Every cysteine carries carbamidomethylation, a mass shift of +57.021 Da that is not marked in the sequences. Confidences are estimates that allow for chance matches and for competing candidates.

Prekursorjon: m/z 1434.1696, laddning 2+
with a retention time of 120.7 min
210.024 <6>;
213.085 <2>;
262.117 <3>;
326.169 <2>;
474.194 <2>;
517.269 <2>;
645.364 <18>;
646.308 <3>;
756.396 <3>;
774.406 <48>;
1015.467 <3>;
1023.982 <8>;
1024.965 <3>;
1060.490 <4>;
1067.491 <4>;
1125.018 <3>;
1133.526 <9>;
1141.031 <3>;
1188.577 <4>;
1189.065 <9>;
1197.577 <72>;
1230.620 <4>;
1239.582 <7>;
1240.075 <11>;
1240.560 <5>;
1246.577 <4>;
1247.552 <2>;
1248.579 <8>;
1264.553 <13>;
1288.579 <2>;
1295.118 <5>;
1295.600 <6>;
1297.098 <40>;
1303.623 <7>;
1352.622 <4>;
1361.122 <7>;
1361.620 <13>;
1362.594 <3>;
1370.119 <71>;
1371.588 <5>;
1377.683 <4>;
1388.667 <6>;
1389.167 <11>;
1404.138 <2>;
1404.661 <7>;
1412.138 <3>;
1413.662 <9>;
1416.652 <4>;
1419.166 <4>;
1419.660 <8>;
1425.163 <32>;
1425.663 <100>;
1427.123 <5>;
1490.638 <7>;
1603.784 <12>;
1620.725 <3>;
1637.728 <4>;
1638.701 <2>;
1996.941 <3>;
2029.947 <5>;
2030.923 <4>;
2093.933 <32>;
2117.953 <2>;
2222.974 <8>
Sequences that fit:
  FNPDIFSPGVRFPESCQDEVRDQK | firm
Modified residues: only the fixed ones
Elemental formula: C125H187N35O41S
Monoisotopic mass: 2866.3344 Da
Matched intensity: 71%
Backbone bonds with an ion: 13 of 23
Neutral mass: 2866.325 Da
Peak assignments: {"645.364": "y5", "774.406": "y6", "1264.553": "y10", "1490.638": "y12", "1637.728": "y13", "1023.982": "y17++", "1067.491": "y18++", "1141.031": "y19++", "1197.577": "y20++", "1303.623": "y22++", "262.117": "b2", "474.194": "b4", "1230.620": "b11", "1377.683": "b12", "1603.784": "b14", "2093.933": "b18", "2222.974": "b19", "1239.582": "b21++", "1297.098": "b22++", "1361.122": "b23++", "756.396": "y6-H2O", "2029.947": "y17-NH3", "1015.467": "y17-NH3++", "1188.577": "y20-H2O++", "1189.065": "y20-NH3++", "1246.577": "y21-NH3++", "1295.118": "y22-NH3++", "1288.579": "b22-NH3++", "1352.622": "b23-NH3++", "1425.163": "precursor-H2O++", "1425.663": "precursor-NH3++", "213.085": "internal PD", "326.169": "internal PDI", "1240.075": "b21++ 13C", "1361.620": "b23++ 13C"}

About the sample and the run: Species in the dataset: Homo sapiens and Mus musculus. The digest was prepared with trypsin. Instrument: Q Exactive.